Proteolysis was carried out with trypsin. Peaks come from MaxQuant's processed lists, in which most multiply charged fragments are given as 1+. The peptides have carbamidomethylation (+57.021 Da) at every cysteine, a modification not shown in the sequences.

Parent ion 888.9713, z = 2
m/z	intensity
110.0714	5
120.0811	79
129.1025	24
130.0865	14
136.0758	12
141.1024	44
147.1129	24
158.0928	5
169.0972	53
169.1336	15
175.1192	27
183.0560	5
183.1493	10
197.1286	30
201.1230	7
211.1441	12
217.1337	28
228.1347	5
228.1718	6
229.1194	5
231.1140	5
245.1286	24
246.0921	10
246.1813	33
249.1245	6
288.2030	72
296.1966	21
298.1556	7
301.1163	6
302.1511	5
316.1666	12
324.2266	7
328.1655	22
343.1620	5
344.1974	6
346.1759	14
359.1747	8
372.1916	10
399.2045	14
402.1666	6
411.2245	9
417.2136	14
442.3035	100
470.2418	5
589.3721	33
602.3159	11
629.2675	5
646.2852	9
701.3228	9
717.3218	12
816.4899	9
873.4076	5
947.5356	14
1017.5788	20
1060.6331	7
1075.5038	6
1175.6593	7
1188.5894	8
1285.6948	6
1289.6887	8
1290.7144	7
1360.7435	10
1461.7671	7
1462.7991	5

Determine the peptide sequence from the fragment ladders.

A neutral mass of 1775.928 Da follows from the precursor at m/z 888.9713 with charge 2+.

y ions: C-terminus first, starting mass water plus a proton (19.018):
y1 147.1129: +128.0951 = K
y2 246.1813: +99.0684 = V
y4 442.3035: +196.1222 = a mass that would fit P + V
y5 589.3721: +147.0686 = F
y7 816.4899: +227.1178 = a mass that would fit L/I + N, or Q + V
y8 947.5356: +131.0457 = M
y9 1060.6331: +113.0975 = L/I
y10 1175.6593: +115.0262 = D
y11 1289.6887: +114.0294 = N
y12 1360.7435: +71.0548 = A
What remains between the final y ion and the whole peptide (MH+)? 416.19 = a stretch of undetermined residues

The b ions, taken from the N-terminus, build up from a proton (1.007):
b2 169.0972: +168.0899 = a mass that would fit A + P
b3 316.1666: +147.0694 = F
b4 417.2136: +101.0470 = T
b 717.3218: +300.1082 = a mass that would fit H + Y, or N + W
b 1075.5038: +358.1820 = a stretch of undetermined residues
b 1188.5894: +113.0856 = L/I

From b 1075.5038, y 816.4899 and the neutral mass: 114.05 = N

These singly charged ions give only part of the sequence: {168.0899}FTANDLMNLF{196.1222}VK. Mass does not tell L from I, so L stands for either.

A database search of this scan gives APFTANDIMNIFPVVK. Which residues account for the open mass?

168.0899: AP, 168.090 by calculation
196.1222: PV, 196.121 by calculation
Whole peptide: calculated 1775.928 Da, measured 1775.928.

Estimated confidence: 0.99
Peaks accounted for: 120.0811 [Imm-F] | 129.1025 [y1-H2O] | 130.0865 [y1-NH3] | 141.1024 [a2] | 147.1129 [y1] | 169.0972 [b2] | 169.1336 [internal PV-CO] | 197.1286 [internal PV] | 201.1230 [internal DI-CO] | 217.1337 [internal PF-CO] | 228.1347 [internal NI] | 228.1718 [y2-H2O] | 229.1194 [internal DI] | 231.1140 [internal FT-H2O] | 245.1286 [internal PF] | 246.0921 [internal MN] | 246.1813 [y2] | 249.1245 [internal FT] | 296.1966 [internal PVV] | 298.1556 [b3-H2O] | 301.1163 [internal AND] | 316.1666 [b3] | 328.1655 [internal PFT-H2O] | 343.1620 [internal NDI] | 344.1974 [internal FPV] | 346.1759 [internal PFT] | 359.1747 [internal IMN] | 399.2045 [b4-H2O] | 417.2136 [b4] | 442.3035 [y4] | 470.2418 [b5-H2O] | 589.3721 [y5] | 646.2852 [internal PFTAND] | 717.3218 [b7] | 816.4899 [y7] | 947.5356 [y8] | 1060.6331 [y9] | 1075.5038 [b10] | 1175.6593 [y10] | 1188.5894 [b11] | 1289.6887 [y11] | 1360.7435 [y12] | 1461.7671 [y13]